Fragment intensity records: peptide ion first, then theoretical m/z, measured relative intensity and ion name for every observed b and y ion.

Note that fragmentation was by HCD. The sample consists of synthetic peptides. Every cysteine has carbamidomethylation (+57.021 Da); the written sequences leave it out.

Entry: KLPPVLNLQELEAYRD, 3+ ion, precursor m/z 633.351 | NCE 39
  134.045=0.03 <y1>
  242.186=0.19 <b2>
  290.146=0.22 <y2>
  324.726=0.02 <b6++>
  339.239=0.09 <b3>
  381.747=0.03 <b7++>
  436.292=0.04 <b4>
  438.289=0.04 <b8++>
  453.209=0.33 <y3>
  524.246=1.00 <y4>
  535.360=0.37 <b5>
  566.840=0.02 <b10++>
  648.444=0.24 <b6>
  653.289=1.00 <y5>
  762.487=0.44 <b7>
  766.373=0.79 <y6>
  828.933=0.07 <y14++>
  875.571=0.10 <b8>
  895.416=0.77 <y7>
  1003.630=0.05 <b9>
  1023.474=0.28 <y8>
  1132.672=0.06 <b10>
  1136.558=0.07 <y9>
  1250.601=0.05 <y10>
  1363.685=0.03 <y11>

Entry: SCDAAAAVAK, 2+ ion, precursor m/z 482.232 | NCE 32
  147.113=0.22 <y1>
  218.150=0.30 <y2>
  248.070=0.26 <b2>
  317.218=0.24 <y3>
  363.097=0.26 <b3>
  459.293=0.26 <y5>
  530.330=0.43 <y6>
  601.367=0.31 <y7>
  716.394=1.00 <y8>

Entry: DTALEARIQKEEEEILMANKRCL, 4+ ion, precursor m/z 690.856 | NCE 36
  132.102=0.09 <y1>
  217.082=0.89 <b2>
  288.119=0.39 <b3>
  288.668=0.02 <y4++>
  292.133=0.06 <y2>
  345.689=0.06 <y5++>
  381.208=0.18 <y6++>
  401.203=0.09 <b4>
  419.226=0.04 <b11+++>
  446.728=0.28 <y7++>
  448.234=0.22 <y3>
  503.270=0.29 <y8++>
  530.246=0.04 <b5>
  548.269=0.06 <b14+++>
  559.812=0.12 <y9++>
  576.329=0.19 <y4>
  624.334=0.09 <y10++>
  628.336=0.04 <b11++>
  688.855=0.11 <y11++>
  690.372=0.51 <y5>
  692.857=0.02 <b12++>
  720.714=0.06 <y17+++>
  744.393=0.57 <y18+++>
  753.376=0.13 <y12++>
  757.378=0.09 <b13++>
  757.384=0.09 <b7>
  761.409=0.89 <y6>
  787.407=0.80 <y19+++>
  817.897=0.13 <y13++>
  821.900=0.07 <b14++>
  825.102=0.75 <y20+++>
  848.781=0.70 <y21+++>
  870.468=0.06 <b8>
  878.442=0.06 <b15++>
  881.945=0.09 <y14++>
  882.463=0.09 <y22+++>
  892.449=1.00 <y7>
  998.527=0.06 <b9>
  1002.516=0.03 <y16++>
  1005.533=0.56 <y8>
  1118.617=0.11 <y9>
  1247.660=0.05 <y10>
  1376.703=0.02 <y11>

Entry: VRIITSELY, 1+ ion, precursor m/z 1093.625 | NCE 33
  182.081=0.04 <y1>
  256.177=0.26 <b2>
  295.165=0.05 <y2>
  369.261=0.12 <b3>
  482.345=0.10 <b4>
  583.393=0.10 <b5>
  612.288=0.04 <y5>
  670.425=0.12 <b6>
  725.372=0.04 <y6>
  799.467=1.00 <b7>
  912.551=0.44 <b8>
  994.557=0.05 <y8>